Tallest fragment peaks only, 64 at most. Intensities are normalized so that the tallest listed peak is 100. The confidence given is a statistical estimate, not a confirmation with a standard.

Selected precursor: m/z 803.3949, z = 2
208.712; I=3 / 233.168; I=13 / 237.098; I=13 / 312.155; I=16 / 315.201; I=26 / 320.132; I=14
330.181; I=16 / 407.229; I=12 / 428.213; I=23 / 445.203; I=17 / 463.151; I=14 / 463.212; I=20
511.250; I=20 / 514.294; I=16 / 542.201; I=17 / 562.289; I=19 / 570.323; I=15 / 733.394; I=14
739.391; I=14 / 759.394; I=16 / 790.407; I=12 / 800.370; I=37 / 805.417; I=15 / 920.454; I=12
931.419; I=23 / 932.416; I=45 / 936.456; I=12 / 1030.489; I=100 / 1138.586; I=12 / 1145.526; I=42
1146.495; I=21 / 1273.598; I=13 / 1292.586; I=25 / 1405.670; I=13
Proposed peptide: ISLFDVMDDPSAPAK
Estimated confidence: near certain, 99%
Chemical formula: C71H112N16O24S; Monoisotopic mass: 1604.7756 Da; Mass error: -0.2 ppm; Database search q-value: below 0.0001; Order not shown by the fragments: I1-S2, P10-A12, P13-K15
Matched peaks: 315.20 -> y3; 570.32 -> y6; 800.37 -> y8; 931.42 -> y9; 1030.49 -> y10; 1145.53 -> y11; 1273.60 -> b12-H2O; 1292.59 -> y12; 1405.67 -> y13

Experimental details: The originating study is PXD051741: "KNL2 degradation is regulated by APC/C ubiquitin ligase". Organism(s): Arabidopsis thaliana. Experimental condition: extract: IgG bead affinity purification, in-gel tryptic digest. The sample was digested using trypsin. Acquired on maXis.